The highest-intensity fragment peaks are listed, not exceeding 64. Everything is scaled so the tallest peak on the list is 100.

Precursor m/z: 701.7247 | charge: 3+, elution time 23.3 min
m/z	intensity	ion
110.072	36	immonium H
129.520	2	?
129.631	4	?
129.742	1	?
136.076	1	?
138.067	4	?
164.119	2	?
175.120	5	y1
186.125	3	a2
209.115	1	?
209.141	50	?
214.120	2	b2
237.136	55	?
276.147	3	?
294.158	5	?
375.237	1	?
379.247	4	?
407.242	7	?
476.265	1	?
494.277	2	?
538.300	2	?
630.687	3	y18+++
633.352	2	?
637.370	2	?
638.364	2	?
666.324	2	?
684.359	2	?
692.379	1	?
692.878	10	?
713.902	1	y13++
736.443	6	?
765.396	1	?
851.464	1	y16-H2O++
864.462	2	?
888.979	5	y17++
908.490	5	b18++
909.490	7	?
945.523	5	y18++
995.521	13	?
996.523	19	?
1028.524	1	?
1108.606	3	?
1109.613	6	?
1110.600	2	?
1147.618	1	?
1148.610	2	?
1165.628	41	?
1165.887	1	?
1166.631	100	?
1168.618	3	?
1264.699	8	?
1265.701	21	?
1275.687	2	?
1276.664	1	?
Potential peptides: {"NVLGGHVNQAGSLVTPDRLR": "high, 90%"}
Modified residues: none
Elemental formula: C89H151N31O28
Monoisotopic mass: 2102.1345 Da
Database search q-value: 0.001
From protein: Alanine--tRNA ligase (alaS, A0A4P6HHZ8)
Residues: 582-601
Likely co-fragmented peptide: HVGLSGDVVYTVR, charge 2, m/z 701.38; its peaks: b2 237.136, b3 294.158, y3 375.237, b4 407.242, b5 494.277, y4 538.300, y5 637.370, b7 666.324, y6 736.443, b8 765.396, b9 864.462, y9 995.521, y10 1108.606, y11 1165.628, y12 1264.699

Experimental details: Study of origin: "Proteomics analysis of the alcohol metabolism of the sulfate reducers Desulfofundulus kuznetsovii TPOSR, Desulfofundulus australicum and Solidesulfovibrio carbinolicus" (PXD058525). Conditions of this sample: material: cells; genotype: wild type; treatment: electron donor: methanol; dose: 20 mM; medium: sulfate basal medium with cobalt and vitamin B12; time: mid-exponential phase. Enzyme used for proteolysis: trypsin. Spectra from Orbitrap Exploris 480, fragmentation method HCD.